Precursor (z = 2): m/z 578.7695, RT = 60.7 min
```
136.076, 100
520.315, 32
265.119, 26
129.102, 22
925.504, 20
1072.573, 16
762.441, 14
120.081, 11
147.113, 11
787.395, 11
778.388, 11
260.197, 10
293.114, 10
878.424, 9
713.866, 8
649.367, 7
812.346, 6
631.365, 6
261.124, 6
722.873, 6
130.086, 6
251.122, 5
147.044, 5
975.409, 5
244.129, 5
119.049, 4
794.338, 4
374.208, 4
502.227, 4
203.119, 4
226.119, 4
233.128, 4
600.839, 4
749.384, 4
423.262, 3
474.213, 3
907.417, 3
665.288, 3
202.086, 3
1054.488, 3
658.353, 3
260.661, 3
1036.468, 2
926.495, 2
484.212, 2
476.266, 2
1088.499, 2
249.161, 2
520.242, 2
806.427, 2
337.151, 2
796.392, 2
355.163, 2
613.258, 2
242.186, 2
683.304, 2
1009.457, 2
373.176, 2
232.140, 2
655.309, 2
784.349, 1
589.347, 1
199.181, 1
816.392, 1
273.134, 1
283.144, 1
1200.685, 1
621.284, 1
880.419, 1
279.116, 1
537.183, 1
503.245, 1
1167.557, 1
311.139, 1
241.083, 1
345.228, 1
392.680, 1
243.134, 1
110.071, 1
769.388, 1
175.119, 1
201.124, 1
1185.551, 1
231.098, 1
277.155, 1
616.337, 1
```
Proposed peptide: FMEC(+57.02)LMIGR
Match confidence: fairly confident
Molecular formula: C49H81N13O13S3; Monoisotopic mass: 1155.5239 Da; Precursor mass error: +0.5 ppm; Intensity explained: 8%; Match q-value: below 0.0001; Protein's organism: Mus musculus
Peak labels: {"120.08": "F immonium", "175.12": "y1", "232.14": "y2", "251.12": "a2", "279.12": "b2", "345.23": "y3", "476.27": "y4", "589.35": "y5", "749.38": "y6", "878.42": "y7", "1009.46": "y8"}
Further peaks fit a co-eluting peptide: YEEDKFYLEPYLK/3 at m/z 579.62, with y1 147.11, y2 260.20, b2 293.11, y3 423.26, y4 520.32, b4 537.18, y6 762.44, b6 812.35, y7 925.50, b7 975.41, y8 1072.57, b8 1088.50

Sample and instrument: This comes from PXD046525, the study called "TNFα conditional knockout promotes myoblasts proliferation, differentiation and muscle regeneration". The sample under study is from Mus musculus. Sample details: material: primary myoblasts; genotype: floxed control (Tnf flox); time: 2 days differentiation; extract: nuclear protein fraction. The digest was prepared with trypsin. Fragmentation by HCD; spectra measured on Orbitrap Exploris 480.